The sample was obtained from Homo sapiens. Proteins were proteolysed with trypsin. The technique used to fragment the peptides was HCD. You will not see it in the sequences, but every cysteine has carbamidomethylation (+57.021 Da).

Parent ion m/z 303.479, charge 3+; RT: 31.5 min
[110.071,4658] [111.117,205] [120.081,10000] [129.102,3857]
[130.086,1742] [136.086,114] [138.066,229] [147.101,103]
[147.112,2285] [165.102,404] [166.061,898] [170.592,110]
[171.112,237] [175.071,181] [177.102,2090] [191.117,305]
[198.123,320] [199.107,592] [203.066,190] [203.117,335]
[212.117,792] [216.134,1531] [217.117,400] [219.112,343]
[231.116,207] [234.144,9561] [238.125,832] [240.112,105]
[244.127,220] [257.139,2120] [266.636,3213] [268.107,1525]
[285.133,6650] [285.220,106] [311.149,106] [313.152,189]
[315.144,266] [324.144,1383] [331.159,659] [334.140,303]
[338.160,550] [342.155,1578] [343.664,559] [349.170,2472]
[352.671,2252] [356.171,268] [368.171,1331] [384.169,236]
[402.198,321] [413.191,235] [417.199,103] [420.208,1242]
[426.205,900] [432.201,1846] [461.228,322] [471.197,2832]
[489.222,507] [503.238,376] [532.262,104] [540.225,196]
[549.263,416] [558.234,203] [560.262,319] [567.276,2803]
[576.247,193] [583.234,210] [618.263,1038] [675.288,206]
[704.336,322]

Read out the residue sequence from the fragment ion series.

The precursor at m/z 303.479 with charge 3+ has a neutral mass of 907.415 Da.

The y series goes from the C-terminus, and its starting value is water plus a proton (19.018):
y1 147.112: +128.094 = K
y2 234.144: +87.032 = S
y3 349.170: +115.026 = D
y4 420.208: +71.038 = A
y5 567.276: +147.068 = F
y6 704.336: +137.060 = H
Last y ion to MH+: 204.09 = a gap (could be F + G, in either order)

In the b series, reading runs from the N-terminus and begins at a proton (1.007):
b 342.155: +341.148 = a gap, not read here
b 489.222: +147.067 = F
b 560.262: +71.040 = A
b 675.288: +115.026 = D
Mass difference, last b ion to MH+ minus H2O: 215.12 = a gap (could be K + S, in either order)

Reading, N- to C-terminus: <gap 204.09>HFADSK (unresolved stretches are given as masses).

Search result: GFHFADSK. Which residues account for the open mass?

Gap 204.09 -> GF (204.090)
The whole peptide comes to 907.419 Da, against 907.415 measured.

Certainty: 0.99
Ions assigned: y1+ +K at 147.112, y2+ +S at 234.144, y3+ +D at 349.170, y4+ +A at 420.208, y5+ +F at 567.276, y6+ +H at 704.336, y6++ at 352.671, y7++ +F at 426.205, b3+ +GFH at 342.155, b4+ +F at 489.222, b5+ +A at 560.262, b6+ +D at 675.288, y1-H2O+ at 129.102, y1-NH3+ at 130.086, y2-H2O+ at 216.134, y2-NH3+ at 217.117, y3-H2O+ at 331.159, y4-H2O+ at 402.198, y5-H2O+ at 549.263, y6-H2O++ at 343.664, y7-H2O++ at 417.199, b3-H2O+ at 324.144, a2+ at 177.102, a4+ at 461.228, a5+ at 532.262, int. DS-CO at 175.071, int. FA-CO at 191.117, int. DS at 203.066, int. FA at 219.112, int. FH-CO at 257.139, int. FH at 285.133, int. FAD at 334.140, int. HFA at 356.171, int. FHF at 432.201, int. HFAD at 471.197, int. FHFA at 503.238, imm H at 110.071, imm F at 120.081